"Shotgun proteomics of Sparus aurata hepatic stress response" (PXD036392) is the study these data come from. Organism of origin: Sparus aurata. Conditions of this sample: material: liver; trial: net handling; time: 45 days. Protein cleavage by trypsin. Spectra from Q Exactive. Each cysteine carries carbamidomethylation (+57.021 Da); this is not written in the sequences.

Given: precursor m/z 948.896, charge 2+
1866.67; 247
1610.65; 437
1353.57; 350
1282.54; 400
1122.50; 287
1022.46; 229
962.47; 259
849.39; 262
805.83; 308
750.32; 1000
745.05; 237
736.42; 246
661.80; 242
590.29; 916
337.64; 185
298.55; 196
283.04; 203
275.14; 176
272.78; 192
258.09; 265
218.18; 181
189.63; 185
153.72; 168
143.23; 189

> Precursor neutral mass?
Mass (neutral) 1895.777 Da, computed as (m/z − 1.00728) × 2.

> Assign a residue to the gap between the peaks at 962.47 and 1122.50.
A difference of 160.03 is observed; it matches cysteine (C) with carbamidomethylation, residue mass 160.03.

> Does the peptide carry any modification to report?
No.

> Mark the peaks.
{"590.29": "y6", "750.32": "y7 +C", "849.39": "y8 +V", "962.47": "y9 +L", "1122.50": "y10 +C", "1282.54": "y11 +C", "1353.57": "y12 +A", "1610.65": "y14 +PC", "805.83": "y14^2", "258.09": "int. PC"}

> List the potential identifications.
{"GQTPCACCLVCPSSGSR": "99%"}

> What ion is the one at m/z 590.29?
The peak at m/z 590.29 is y6: the last 6 residues (PSSGSR), charge 1+.

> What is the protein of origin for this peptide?
Ketohexokinase (KHK, A0A671UQB6), residues 94 to 110.

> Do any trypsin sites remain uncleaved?
No, none.